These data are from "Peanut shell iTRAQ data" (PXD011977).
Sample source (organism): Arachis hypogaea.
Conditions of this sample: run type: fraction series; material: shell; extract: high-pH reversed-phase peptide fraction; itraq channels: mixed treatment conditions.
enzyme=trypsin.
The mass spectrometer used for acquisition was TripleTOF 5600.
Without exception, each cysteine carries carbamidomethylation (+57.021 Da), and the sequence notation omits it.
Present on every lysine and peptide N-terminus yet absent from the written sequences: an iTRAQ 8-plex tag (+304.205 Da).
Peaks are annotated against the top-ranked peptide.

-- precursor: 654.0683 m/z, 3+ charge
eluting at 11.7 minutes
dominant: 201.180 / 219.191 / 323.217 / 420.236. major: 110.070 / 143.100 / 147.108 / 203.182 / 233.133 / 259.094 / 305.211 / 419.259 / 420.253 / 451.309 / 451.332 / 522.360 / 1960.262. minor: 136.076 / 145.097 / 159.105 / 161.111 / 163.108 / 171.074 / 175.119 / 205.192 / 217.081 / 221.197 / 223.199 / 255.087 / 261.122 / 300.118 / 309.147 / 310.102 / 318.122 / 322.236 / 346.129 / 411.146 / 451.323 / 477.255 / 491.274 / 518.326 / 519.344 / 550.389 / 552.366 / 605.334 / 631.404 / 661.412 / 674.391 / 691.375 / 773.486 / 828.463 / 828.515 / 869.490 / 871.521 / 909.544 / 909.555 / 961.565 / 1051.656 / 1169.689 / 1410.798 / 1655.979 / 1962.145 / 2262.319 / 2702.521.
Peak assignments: 451.323 = y1 +K | 550.389 = y2 +V | 1051.656 = y6 | 420.236 = b1 +D | 477.255 = b2 +G | 909.555 = b3 +K | 1169.689 = b5 +PY | 1410.798 = b7 +IQ | 661.412 = y3-NH3 | 136.076 = imm. Y | 305.211 = cleaved tag
Best candidate: DGKPYIQVK
ID confidence: high, 90%
Other contenders: none close
Mods: only the fixed ones
Molecular formula: C69[13C]21H150N21[15N]3O23
Theoretical neutral mass: 1959.1921 Da
Share of listed intensity explained: 16%
Backbone bonds with an ion: 6 of 8
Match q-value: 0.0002